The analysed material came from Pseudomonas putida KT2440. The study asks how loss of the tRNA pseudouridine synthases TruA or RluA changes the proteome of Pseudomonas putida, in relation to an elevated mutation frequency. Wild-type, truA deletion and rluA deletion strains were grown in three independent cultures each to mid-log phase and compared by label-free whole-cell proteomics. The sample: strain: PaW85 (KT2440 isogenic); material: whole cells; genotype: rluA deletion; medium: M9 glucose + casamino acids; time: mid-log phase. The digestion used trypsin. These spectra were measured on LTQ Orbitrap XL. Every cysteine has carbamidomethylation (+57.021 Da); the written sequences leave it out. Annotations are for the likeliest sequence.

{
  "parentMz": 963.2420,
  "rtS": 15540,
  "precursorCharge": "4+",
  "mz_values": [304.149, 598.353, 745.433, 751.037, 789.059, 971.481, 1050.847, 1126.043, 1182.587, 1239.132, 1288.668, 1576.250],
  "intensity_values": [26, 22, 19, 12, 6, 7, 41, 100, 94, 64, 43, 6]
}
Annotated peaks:
304.149 y3 +VEG
598.353 b6
745.433 b7 +F
1126.043 b22 2+
751.037 b22 3+
1182.587 b23 2+ +L
1239.132 b24 2+ +L
1288.668 b25 2+ +V
1050.847 b30 3+
Top hit: VGDKVVFGPYSGSNTVKVDGEDLLVMAENEILAVVEG, 0.60
Measured neutral mass: 3848.939 Da